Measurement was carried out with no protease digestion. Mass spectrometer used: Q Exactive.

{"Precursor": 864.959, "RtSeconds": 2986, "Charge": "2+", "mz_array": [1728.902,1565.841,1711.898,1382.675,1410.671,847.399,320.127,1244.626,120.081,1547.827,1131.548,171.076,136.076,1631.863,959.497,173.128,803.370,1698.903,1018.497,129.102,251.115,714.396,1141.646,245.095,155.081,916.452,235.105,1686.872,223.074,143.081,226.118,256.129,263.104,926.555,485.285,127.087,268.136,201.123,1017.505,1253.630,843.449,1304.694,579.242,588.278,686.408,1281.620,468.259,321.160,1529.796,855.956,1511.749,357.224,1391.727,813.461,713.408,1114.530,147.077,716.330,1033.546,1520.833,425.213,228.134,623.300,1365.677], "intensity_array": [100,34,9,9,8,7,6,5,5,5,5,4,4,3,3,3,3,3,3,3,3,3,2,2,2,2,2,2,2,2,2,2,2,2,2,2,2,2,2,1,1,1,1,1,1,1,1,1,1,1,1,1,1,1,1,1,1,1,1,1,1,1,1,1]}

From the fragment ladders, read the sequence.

Precursor m/z = 864.959, charge = 2+, neutral mass = 1727.903 Da.

Here is the y series, read from the C-terminus and starting from water plus a proton (19.018):
y 425.213: +406.195 = an unread stretch
y 588.278: +163.065 = Y
y 716.330: +128.052 = Q
y 803.370: +87.040 = S
y 916.452: +113.082 = L/I
y 1017.505: +101.053 = T
y 1131.548: +114.043 = N
y 1244.626: +113.078 = L/I
Subtract the last y ion from the whole peptide (MH+): 484.28 = an unread stretch

Starting from a proton (1.007), the b series reads from the N-terminus:
b2 201.123: +200.116 = possibly L/I + S, or T + V (order not shown)
b4 485.285: +284.162 = possibly Q + R (order not shown)
b 813.461: +328.176 = an unread stretch
b 926.555: +113.094 = L/I
b 1141.646: +215.091 = possibly N + T, or Q + S (order not shown)
b 1304.694: +163.048 = Y
b 1391.727: +87.033 = S
b 1547.827: +156.100 = R
Whole peptide (MH+, less water) minus the last b ion: 163.07 = Y

From these steps alone: (200.116 Da)(284.162 Da)LNTLSQYSRY. Leu and Ile weigh the same, so both are written L.

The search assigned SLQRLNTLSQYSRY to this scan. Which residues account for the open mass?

- SL: calculated 200.116, observed 200.116
- QR: calculated 284.160, observed 284.162
Total: 1727.895 Da calculated, 1727.903 Da from the precursor.

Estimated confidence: 99%
Assignments: 136.076 imm(Y) | 173.128 a2+ | 201.123 b2+ | 321.160 y2-NH3+ | 425.213 y3+ | 468.259 b4-NH3+ | 485.285 b4+ | 588.278 y4+ | 716.330 y5+ | 803.370 y6+ | 813.461 b7+ | 855.956 precursor-H2O++ | 916.452 y7+ | 926.555 b8+ | 1017.505 y8+ | 1114.530 y9-NH3+ | 1131.548 y9+ | 1141.646 b10+ | 1244.626 y10+ | 1304.694 b11+ | 1391.727 b12+ | 1511.749 y12-NH3+ | 1529.796 b13-H2O+ | 1547.827 b13+ | 1728.902 precursor+